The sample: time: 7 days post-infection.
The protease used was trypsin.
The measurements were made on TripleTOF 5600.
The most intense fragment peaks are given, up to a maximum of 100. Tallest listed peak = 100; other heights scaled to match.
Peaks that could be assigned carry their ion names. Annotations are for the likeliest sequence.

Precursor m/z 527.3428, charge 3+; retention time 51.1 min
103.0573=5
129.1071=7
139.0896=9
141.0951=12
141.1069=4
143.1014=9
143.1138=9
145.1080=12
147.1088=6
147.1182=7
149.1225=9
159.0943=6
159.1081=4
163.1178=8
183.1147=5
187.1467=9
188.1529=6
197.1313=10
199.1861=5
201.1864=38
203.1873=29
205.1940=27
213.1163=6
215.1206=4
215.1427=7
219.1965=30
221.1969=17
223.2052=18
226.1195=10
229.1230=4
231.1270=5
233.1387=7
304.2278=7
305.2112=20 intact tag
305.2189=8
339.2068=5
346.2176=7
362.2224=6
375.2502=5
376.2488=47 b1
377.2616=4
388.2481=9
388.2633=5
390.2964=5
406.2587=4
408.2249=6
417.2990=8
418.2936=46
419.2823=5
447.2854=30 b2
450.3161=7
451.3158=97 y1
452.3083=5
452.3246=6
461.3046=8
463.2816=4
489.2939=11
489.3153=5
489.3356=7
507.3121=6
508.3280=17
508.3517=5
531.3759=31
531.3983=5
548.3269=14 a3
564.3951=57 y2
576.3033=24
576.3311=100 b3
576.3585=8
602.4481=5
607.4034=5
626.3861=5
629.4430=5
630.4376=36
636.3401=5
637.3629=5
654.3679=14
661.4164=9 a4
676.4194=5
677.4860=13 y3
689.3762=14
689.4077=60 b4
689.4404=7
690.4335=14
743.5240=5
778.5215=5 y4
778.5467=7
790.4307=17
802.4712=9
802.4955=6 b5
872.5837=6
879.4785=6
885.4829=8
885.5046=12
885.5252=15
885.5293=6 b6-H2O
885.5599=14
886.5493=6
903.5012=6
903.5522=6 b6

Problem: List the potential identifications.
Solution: [+304.2054]-AAELLTLLK[+304.2054] (0.99)